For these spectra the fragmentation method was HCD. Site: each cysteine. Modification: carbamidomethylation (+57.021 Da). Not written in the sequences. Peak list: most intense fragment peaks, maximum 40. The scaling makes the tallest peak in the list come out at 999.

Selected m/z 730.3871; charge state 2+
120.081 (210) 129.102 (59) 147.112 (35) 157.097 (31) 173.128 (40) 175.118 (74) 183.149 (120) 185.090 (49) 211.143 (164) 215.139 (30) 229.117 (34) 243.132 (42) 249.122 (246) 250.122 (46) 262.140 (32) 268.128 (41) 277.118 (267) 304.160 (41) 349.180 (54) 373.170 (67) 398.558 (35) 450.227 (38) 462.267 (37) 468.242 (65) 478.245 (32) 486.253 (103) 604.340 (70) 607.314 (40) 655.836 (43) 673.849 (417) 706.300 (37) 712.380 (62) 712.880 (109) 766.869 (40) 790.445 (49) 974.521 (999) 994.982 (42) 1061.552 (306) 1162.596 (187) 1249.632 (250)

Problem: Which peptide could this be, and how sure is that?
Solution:
  LPSTSPSSVAAISSR [99%]

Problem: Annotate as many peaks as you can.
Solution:
| m/z | ion |
|---|---|
| 175.118 | y1 |
| 349.180 | y3 |
| 462.267 | y4 |
| 604.340 | y6 |
| 790.445 | y8 |
| 974.521 | y10 |
| 1061.552 | y11 |
| 1162.596 | y12 |
| 1249.632 | y13 |
| 673.849 | y14²⁺ |
| 211.143 | b2 |
| 486.253 | b5 |
| 468.242 | b5-H2O |
| 183.149 | a2 |
| 157.097 | internal PS-CO |
| 185.090 | internal PS |
| 373.170 | internal PSTS |

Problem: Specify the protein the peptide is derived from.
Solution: Ubiquitin carboxyl-terminal hydrolase 25 (USP25, Q9UHP3), residues 501 to 515.

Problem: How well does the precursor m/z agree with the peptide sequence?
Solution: By calculation the m/z is 730.3912, which means an error of -5.6 ppm.

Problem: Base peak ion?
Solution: At m/z 974.521 the ion is y10, which denotes the last 10 residues (PSSVAAISSR), charge 1+.

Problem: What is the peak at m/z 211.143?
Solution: Ion: b2. m/z: 211.143. Corresponds to the first 2 residues (LP), charge 1+.